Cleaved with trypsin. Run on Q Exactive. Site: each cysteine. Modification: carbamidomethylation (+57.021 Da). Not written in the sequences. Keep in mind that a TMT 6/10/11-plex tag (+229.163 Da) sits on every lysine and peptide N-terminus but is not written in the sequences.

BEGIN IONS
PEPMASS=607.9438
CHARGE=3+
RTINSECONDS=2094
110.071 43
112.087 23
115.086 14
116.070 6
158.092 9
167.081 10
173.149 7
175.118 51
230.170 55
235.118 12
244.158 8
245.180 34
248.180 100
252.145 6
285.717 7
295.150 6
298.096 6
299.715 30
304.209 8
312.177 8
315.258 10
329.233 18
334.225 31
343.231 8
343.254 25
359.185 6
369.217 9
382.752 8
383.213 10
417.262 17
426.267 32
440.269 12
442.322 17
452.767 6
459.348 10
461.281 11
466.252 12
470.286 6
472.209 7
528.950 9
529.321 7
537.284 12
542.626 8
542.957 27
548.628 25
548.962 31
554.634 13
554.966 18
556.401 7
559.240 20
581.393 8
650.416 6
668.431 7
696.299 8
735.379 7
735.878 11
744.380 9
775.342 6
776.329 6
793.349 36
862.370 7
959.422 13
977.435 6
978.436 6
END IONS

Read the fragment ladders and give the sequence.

From precursor m/z 607.9438 and charge 3+, the neutral mass comes to 1820.810 Da.

y series, reading in from the C-terminus, initial value water plus a proton (19.018):
y1 175.118: +156.100 = R
y2 312.177: +137.059 = H
y3 472.209: +160.032 = C(+57.02)
y4 559.240: +87.031 = S
y5 696.299: +137.059 = H
y6 793.349: +97.050 = P
The gap from the last y ion to the whole peptide (MH+) is 1028.47, which corresponds to residues left unassigned

b ions in order from the N-terminus, measured from a proton (1.007):
b1 343.254: +342.247 = L/I with the terminal +229.16
b2 442.322: +99.068 = V

Given the precursor mass, the b ion at 442.322 and the y ion at 793.349 break bonds that are 587.15 apart: residues left unassigned

That gives LV[587.15]PHSCHR; these steps do not settle the rest. Read L as L or I.

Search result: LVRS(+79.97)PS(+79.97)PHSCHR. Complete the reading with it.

587.15 = RS(+79.97)PS(+79.97) (calculated 587.151)
Its calculated mass is 1820.811 Da, and the precursor gives 1820.810.

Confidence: 99%
Peak annotations: 175.118: y1, 312.177: y2, 472.209: y3, 559.240: y4, 696.299: y5, 793.349: y6, 343.254: b1, 442.322: b2, 299.715: b3++, 383.213: b4++, 158.092: y1-NH3, 295.150: y2-NH3, 775.342: y6-H2O, 776.329: y6-NH3, 862.370: y7-H3PO4, 959.422: y8-H3PO4, 581.393: b3-NH3, 334.225: b4-H3PO4++, 382.752: b5-H3PO4++, 466.252: b6-H3PO4++, 315.258: a1, 110.071: H immonium, 112.087: R-NH3 immonium, 230.170: tag ion